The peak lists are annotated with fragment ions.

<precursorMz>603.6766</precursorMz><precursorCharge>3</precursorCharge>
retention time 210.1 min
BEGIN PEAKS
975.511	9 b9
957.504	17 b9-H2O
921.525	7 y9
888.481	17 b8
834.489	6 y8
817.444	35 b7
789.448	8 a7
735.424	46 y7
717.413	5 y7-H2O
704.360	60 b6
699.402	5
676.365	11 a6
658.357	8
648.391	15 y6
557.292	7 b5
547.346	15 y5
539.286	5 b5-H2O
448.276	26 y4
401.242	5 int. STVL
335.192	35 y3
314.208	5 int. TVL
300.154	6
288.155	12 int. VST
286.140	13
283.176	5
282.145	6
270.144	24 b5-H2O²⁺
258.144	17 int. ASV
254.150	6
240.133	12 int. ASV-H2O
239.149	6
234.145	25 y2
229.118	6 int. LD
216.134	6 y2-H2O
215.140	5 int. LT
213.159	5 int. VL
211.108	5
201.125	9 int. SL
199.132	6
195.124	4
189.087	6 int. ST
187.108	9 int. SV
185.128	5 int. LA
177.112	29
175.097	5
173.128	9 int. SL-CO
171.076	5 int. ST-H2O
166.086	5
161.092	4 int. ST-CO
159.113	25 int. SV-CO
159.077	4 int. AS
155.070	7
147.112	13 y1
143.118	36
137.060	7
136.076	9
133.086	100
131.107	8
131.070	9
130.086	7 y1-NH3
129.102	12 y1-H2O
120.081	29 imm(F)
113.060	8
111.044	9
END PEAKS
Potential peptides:
  [Acetyl]-ASLDKFLASVSTVLTSK (firm)
Molecular formula: C81H137N19O27
Monoisotopic mass: 1807.9931 Da
Mass error: +8.2 ppm
Explained intensity: 66%
Bond coverage: 12 of 16
Protein: Hemoglobin subunit alpha (HBA1, P69905)
Location: 124-140
Organism: Homo sapiens
Neutral mass: 1808.008 Da
Residues whose order the peaks leave open: A1-K5

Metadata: Species: Homo sapiens. The method of fragmentation was HCD.